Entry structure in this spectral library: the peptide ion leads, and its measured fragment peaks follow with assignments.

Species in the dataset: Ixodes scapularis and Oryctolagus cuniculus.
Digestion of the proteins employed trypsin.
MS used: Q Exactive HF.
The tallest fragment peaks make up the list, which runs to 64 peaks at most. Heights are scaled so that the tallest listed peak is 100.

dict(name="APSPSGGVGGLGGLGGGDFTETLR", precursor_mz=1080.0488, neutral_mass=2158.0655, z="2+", mz=[169.10, 175.12, 185.09, 244.17, 256.13, 299.14, 308.09, 328.16, 370.21, 389.25, 398.21, 399.20, 469.24, 554.27, 562.33, 582.29, 619.35, 625.33, 635.32, 653.33, 766.41, 768.37, 818.45, 852.46, 862.46, 874.42, 880.46, 903.50, 938.46, 943.48, 944.00, 952.49, 987.00, 995.49, 1035.51, 1044.54, 1052.51, 1066.56, 1071.05, 1071.55, 1107.59, 1165.60, 1195.60, 1222.62, 1279.64, 1308.68, 1365.68, 1392.73, 1393.71, 1395.71, 1449.74, 1471.71, 1506.77, 1509.80, 1605.82, 1606.84, 1662.85, 1719.90, 1720.87, 1807.90, 1904.99, 1990.98, 1992.02, 1992.98], intensity=[11, 21, 10, 9, 8, 11, 12, 9, 10, 21, 16, 9, 9, 9, 16, 13, 12, 21, 9, 19, 53, 10, 11, 10, 9, 10, 18, 12, 18, 9, 8, 69, 8, 28, 10, 12, 83, 17, 12, 17, 8, 18, 20, 29, 100, 10, 10, 16, 22, 30, 29, 9, 86, 11, 12, 15, 14, 20, 16, 10, 13, 10, 17, 12], ann=["b2", "y1", "int. PS", "", "b3", "int. PSGG", "", "", "", "y3", "int. PSGGV", "", "", "", "", "", "y5", "a8", "b8-H2O", "b8", "y6", "", "", "", "", "", "b11", "", "y8", "y21-H2O++", "", "y21++", "y22-H2O++", "y9", "", "y23++", "y10", "", "p-H2O++", "p-H2O++ M+1", "b14", "y11", "", "y12", "y13", "", "", "y14", "", "", "y15", "", "y16", "", "y17", "y17 M+1", "y18", "y19", "", "", "", "y22", "", ""])
Est. probability: 0.99

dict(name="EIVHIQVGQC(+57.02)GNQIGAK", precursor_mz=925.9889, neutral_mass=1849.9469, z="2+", mz=[129.10, 130.09, 147.11, 175.12, 195.09, 209.14, 215.14, 218.15, 223.16, 237.14, 243.14, 251.15, 275.17, 308.09, 350.22, 361.20, 378.21, 379.21, 388.26, 392.24, 433.26, 451.27, 461.26, 478.28, 479.27, 516.31, 532.25, 564.36, 574.34, 584.31, 592.35, 687.38, 702.41, 720.41, 732.87, 744.31, 755.39, 801.47, 804.92, 819.48, 847.42, 882.45, 885.42, 905.42, 908.44, 908.97, 916.98, 917.49, 928.43, 958.45, 1016.49, 1032.50, 1131.57, 1241.62, 1242.60, 1259.63, 1260.62, 1317.62, 1338.73, 1372.71, 1445.70, 1463.74, 1509.77, 1577.81], intensity=[36, 19, 27, 8, 17, 7, 17, 8, 17, 24, 14, 28, 57, 35, 9, 8, 8, 17, 27, 7, 17, 21, 44, 22, 90, 7, 16, 25, 18, 20, 71, 23, 29, 45, 8, 7, 46, 20, 9, 36, 24, 18, 7, 7, 7, 9, 24, 43, 44, 8, 7, 100, 58, 8, 60, 60, 47, 7, 14, 53, 7, 13, 15, 7], ann=["y1-H2O", "y1-NH3", "y1", "", "", "int. VH-CO", "a2", "y2", "int. HI-CO", "int. VH", "b2", "int. HI", "y3", "", "int. IVH", "", "", "int. HIQ", "y4", "", "", "a4", "b4-H2O", "int. VHIQ", "b4", "y5", "", "a5", "b5-H2O", "", "b5", "y7", "b6-H2O", "b6", "", "", "y14++", "b7-H2O", "y15++", "b7", "y8", "", "", "", "", "", "p-H2O++", "", "", "y9-NH3", "", "y10", "y11", "", "y12-NH3", "y12", "", "", "", "y13", "b13-H2O", "", "y14", ""])
Est. probability: 0.99

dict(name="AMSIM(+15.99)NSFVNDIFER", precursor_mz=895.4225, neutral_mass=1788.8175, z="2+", mz=[127.09, 129.10, 136.08, 138.06, 147.11, 159.09, 172.07, 173.13, 175.09, 175.12, 180.10, 198.09, 199.18, 200.10, 201.12, 203.09, 216.10, 226.12, 227.18, 235.15, 257.13, 261.13, 262.09, 263.14, 272.11, 290.12, 304.16, 308.09, 356.20, 357.20, 377.19, 385.19, 451.23, 520.28, 531.31, 564.32, 622.33, 632.38, 679.35, 680.34, 793.39, 845.47, 892.46, 898.44, 929.50, 937.46, 958.56, 1039.53, 1059.51, 1092.57, 1108.56, 1109.55, 1126.56, 1129.56, 1222.59, 1223.58, 1224.61, 1239.64, 1240.61, 1323.65, 1324.66, 1338.73, 1387.64, 1388.65], intensity=[26, 38, 100, 7, 8, 7, 9, 35, 10, 52, 10, 9, 8, 8, 22, 23, 9, 20, 8, 69, 9, 9, 17, 21, 44, 26, 10, 9, 8, 10, 8, 17, 45, 10, 8, 64, 8, 17, 35, 18, 68, 21, 69, 8, 21, 19, 25, 80, 8, 19, 9, 10, 58, 8, 8, 24, 9, 24, 70, 24, 28, 7, 16, 27], ann=["", "", "", "", "", "", "", "int. SI-CO", "a2", "y1", "", "", "", "", "int. SI", "b2", "", "", "", "", "", "", "int. M(+15.99)N", "", "b3-H2O", "b3", "y2", "", "", "", "", "b4-H2O", "y3", "", "", "y4", "", "", "y5", "", "y6", "", "y7", "", "", "", "", "y8", "", "", "", "", "y9", "", "y10-H2O", "y10-NH3", "", "", "y10", "y11-CH4SO", "y11-CH4SO M+1", "", "y11", "y11 M+1"])
Est. probability: 0.99

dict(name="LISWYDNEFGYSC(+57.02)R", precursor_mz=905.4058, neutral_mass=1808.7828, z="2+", mz=[129.10, 130.07, 132.08, 136.08, 159.09, 170.06, 175.12, 187.09, 199.18, 201.12, 227.18, 228.12, 246.13, 256.11, 274.12, 296.20, 305.13, 314.21, 318.12, 320.13, 322.16, 335.15, 350.15, 368.24, 369.19, 405.15, 419.17, 422.18, 424.18, 437.18, 437.26, 448.15, 454.28, 455.27, 465.18, 472.29, 482.28, 520.28, 522.19, 532.26, 550.27, 552.21, 585.25, 625.24, 642.27, 649.23, 777.28, 778.28, 789.34, 795.29, 900.37, 918.39, 1015.41, 1016.39, 1032.43, 1129.44, 1130.43, 1147.46, 1292.51, 1293.50, 1310.52, 1496.60, 1566.61, 1583.64], intensity=[5, 8, 14, 17, 41, 4, 14, 16, 94, 9, 42, 7, 43, 9, 56, 14, 5, 26, 4, 4, 11, 16, 4, 4, 7, 4, 6, 60, 4, 15, 4, 5, 6, 4, 5, 7, 12, 17, 4, 3, 5, 5, 27, 4, 98, 4, 5, 7, 100, 4, 7, 32, 6, 4, 61, 4, 10, 94, 4, 10, 92, 15, 7, 44], ann=["", "", "", "immonium Y", "immonium W", "", "y1", "", "a2", "int. IS", "b2", "", "int. SW-CO", "int. SW-H2O", "int. SW", "b3-H2O", "", "b3", "y2-NH3", "", "int. WY-CO", "y2", "int. WY", "", "", "y3-NH3", "int. SWY-H2O", "y3", "", "int. SWY", "", "", "", "", "int. WYD", "", "b4-H2O", "", "", "", "int. ISWY", "", "y4", "y5-NH3", "y5", "", "", "", "y6", "", "y7-H2O", "y7", "y8-NH3", "", "y8", "y9-H2O", "y9-NH3", "y9", "y10-H2O", "y10-NH3", "y10", "y11", "y12-NH3", "y12"])
Est. probability: 0.99

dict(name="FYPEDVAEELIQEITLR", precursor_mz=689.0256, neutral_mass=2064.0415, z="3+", mz=[162.71, 171.63, 175.12, 177.11, 184.82, 201.09, 203.05, 219.08, 227.10, 228.54, 231.12, 237.68, 261.09, 283.15, 288.21, 311.14, 315.04, 328.99, 342.13, 359.03, 389.25, 389.50, 425.40, 441.20, 471.99, 502.34, 517.05, 524.21, 573.11, 631.38, 741.58, 742.42, 759.44, 770.33, 872.52, 957.10, 992.40, 1080.45, 1314.75, 1504.47, 1738.92], intensity=[5, 5, 15, 13, 5, 6, 6, 32, 11, 6, 7, 6, 9, 41, 8, 7, 15, 7, 36, 8, 35, 8, 9, 10, 13, 60, 32, 8, 31, 53, 9, 18, 100, 17, 37, 11, 9, 12, 12, 12, 13], ann=["", "", "y1", "", "", "", "", "", "int. PE", "", "", "", "", "a2", "y2", "b2", "", "", "int. PED", "", "y3", "", "", "int. PEDV", "", "y4", "", "", "", "y5", "", "", "y6", "", "y7", "", "", "b9", "", "", ""])
Est. probability: 0.99